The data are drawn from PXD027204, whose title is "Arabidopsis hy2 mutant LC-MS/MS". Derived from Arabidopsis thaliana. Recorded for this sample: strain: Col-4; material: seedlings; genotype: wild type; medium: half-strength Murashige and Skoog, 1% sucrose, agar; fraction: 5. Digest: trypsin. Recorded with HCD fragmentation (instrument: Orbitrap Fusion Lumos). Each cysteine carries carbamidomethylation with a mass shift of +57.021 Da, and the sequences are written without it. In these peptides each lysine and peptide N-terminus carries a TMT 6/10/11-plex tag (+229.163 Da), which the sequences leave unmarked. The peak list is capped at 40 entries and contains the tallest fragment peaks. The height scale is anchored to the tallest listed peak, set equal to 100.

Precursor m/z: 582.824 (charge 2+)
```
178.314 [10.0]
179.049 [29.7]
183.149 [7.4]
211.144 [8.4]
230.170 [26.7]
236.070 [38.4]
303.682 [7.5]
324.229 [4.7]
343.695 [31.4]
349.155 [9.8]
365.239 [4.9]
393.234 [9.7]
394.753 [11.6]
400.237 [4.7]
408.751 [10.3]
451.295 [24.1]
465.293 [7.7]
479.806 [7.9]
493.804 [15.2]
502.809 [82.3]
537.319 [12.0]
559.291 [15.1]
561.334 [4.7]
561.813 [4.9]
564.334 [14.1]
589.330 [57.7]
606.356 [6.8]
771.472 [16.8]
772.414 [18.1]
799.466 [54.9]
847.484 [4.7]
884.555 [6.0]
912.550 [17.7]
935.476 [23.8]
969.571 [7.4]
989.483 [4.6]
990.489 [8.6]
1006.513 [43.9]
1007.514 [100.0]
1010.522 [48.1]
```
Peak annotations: y(1) +C (179.049); y(2) +G (236.070); y(3) +L (349.155); y(5) +PL (559.291); y(7) +GR (772.414); b(1) +Y (393.234); b(3) +GR (606.356); b(5)²⁺ +PL (408.751); b(6)²⁺ +L (465.293); b(7)²⁺ +G (493.804); b(3)-NH3 (589.330); b(4)-NH3²⁺ (343.695); b(5)-NH3 (799.466); b(5)-NH3²⁺ (400.237); b(6)-NH3 (912.550); b(7)-NH3 (969.571); a(1) (365.239); int PL-CO (183.149); int PL (211.144); int PLL (324.229); intact tag (230.170)
Best match: YGRPLLGC, confident, 98%
Calculated monoisotopic mass: 1163.6324 Da
Share of listed intensity explained: 47%
Cleavages seen: 5 of 7
Measured neutral mass: 1163.633 Da
Specificity: one end was not made by the enzyme